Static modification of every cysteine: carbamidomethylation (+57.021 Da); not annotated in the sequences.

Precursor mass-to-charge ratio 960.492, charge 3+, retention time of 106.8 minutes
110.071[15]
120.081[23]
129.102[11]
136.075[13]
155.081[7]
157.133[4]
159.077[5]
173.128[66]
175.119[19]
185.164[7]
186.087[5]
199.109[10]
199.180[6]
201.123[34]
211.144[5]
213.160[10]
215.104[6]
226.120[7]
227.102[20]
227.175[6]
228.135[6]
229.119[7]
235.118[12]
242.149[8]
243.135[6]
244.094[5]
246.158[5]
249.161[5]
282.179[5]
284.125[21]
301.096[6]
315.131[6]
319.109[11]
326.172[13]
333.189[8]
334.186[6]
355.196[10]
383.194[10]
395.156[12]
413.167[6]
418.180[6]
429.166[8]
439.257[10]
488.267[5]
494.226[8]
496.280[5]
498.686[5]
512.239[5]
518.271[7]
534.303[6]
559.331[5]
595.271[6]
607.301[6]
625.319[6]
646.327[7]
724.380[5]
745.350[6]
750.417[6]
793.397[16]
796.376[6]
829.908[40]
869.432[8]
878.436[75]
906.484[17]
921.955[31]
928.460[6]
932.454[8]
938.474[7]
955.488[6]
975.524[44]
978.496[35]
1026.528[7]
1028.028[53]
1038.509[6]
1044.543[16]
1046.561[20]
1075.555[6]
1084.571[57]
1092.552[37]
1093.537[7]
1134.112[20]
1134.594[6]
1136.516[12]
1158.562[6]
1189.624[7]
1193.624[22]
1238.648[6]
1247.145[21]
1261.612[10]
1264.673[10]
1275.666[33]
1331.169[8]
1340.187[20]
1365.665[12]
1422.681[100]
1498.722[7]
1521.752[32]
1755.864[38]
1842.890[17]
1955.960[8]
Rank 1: SLEGPEVLVLSPHVGCIGELFQNASAR 0.99
Mods: only the fixed ones
Formula: C126H203N35O40S
Monoisotopic mass: 2878.4647 Da
Stretches of unproven order: S1-L2, P5-E6, C16-I17, G18-E19
Fragment matches: imm H (110.071), imm F (120.081), int(GP) (155.081), int(AS) (159.077), a2 (173.128), y1 (175.119), int(VL-CO) (185.164), int(NA) (186.087), int(PE-CO) (199.109), b2 (201.123), int(VL) (213.160), int(PE) (227.102), int(EV) (229.119), int(PH) (235.118), int(LE) (243.135), y2 (246.158), int(EGP) (284.125), int(PEV) (326.172), y3 (333.189), int(PHV) (334.186), int(GPEV) (383.194), int(EGPE) (413.167), int(PEVL) (439.257), y5 (518.271), b6-H2O (595.271), y6 (646.327), y7 (793.397), y15++ (829.908), y16-H2O++ (869.432), y16++ (878.436), y8 (906.484), y17++ (921.955), y18++ (978.496), y19++ (1028.028), y20-H2O++ (1075.555), y20++ (1084.571), y10 (1092.552), y21++ (1134.112), y22-H2O++ (1189.624), b23++ (1238.648), y23++ (1247.145), y24++ (1275.666), y25-H2O++ (1331.169), y25++ (1340.187), y12 (1365.665), y13 (1422.681), y14 (1521.752), y16 (1755.864), y17 (1842.890), y18 (1955.960)

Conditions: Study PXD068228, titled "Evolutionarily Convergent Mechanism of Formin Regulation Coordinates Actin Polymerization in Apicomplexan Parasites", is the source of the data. Organism of origin: Toxoplasma gondii ME49. The sample: strain: ME49; extract: in-gel tryptic digest. Cleaved with trypsin. The experiment used Orbitrap Eclipse as its mass spectrometer.